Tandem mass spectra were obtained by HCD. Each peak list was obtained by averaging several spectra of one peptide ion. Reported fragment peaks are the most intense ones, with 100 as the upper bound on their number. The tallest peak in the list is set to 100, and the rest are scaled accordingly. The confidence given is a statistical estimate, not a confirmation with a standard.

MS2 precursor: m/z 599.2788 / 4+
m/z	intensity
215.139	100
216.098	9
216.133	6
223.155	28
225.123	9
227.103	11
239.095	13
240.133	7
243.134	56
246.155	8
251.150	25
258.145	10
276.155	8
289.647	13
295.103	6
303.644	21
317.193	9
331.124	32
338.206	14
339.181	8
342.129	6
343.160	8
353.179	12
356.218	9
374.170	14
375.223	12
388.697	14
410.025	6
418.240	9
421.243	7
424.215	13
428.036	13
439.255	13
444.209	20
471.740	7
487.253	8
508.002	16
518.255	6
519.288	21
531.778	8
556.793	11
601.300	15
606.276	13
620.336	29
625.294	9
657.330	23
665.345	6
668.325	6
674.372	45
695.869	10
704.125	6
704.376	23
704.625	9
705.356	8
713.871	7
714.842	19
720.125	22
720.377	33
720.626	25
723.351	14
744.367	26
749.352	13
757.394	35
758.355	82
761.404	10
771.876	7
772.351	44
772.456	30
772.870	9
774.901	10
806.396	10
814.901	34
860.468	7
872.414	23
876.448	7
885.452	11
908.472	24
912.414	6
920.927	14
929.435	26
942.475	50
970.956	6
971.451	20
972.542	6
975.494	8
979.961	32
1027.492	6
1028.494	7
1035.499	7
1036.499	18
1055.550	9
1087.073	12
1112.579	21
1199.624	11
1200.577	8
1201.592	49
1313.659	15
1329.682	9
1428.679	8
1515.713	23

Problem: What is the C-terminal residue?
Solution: Arginine, written R.

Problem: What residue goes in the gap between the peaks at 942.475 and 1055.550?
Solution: Observed difference: 113.075. Matching residue: leucine or isoleucine (L/I). Residue mass: 113.084.

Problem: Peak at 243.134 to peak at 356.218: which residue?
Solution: Peak-to-peak difference 113.084; matches leucine or isoleucine (L/I), residue mass 113.084.

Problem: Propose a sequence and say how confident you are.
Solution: EILT[+79.9663]NDISDNSGLGQHTTTAAR
Match confidence: 95%

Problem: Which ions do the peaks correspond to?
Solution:
215.139	a2
225.123	b2-H2O
240.133	internal SGL-H2O
243.134	b2
246.155	y2
258.145	internal SGL
295.103	internal LT[+79.9663]
317.193	y3
338.206	b3-H2O
343.160	internal NDI
356.218	b3
418.240	y4
439.255	b4-H3PO4
471.740	y9^2
519.288	y5
556.793	y11^2
620.336	y6
657.330	y13^2
668.325	b6-H3PO4
714.842	y14^2
749.352	y15-H2O^2
757.394	y7
758.355	y15^2
806.396	y16-NH3^2
814.901	y16^2
872.414	y17^2
885.452	y8
920.927	y18-NH3^2
929.435	y18^2
942.475	y9
970.956	y19-H3PO4^2
1027.492	y20-H3PO4^2
1055.550	y10
1112.579	y11
1313.659	y13
1428.679	y14
1515.713	y15

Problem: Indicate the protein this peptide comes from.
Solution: Small ribosomal subunit biogenesis GTPase RsgA (rsgA, P39286), residues 233 to 254.

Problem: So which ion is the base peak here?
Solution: Identity of m/z 215.139: a2 - the first 2 residues (EI), charge 1+, minus CO.

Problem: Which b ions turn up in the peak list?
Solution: b2 and b3.

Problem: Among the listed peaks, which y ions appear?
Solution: y2, y3, y4, y5, y6, y7, y8, y9, y10, y11, y13, y14, y15, y16, y17 and y18.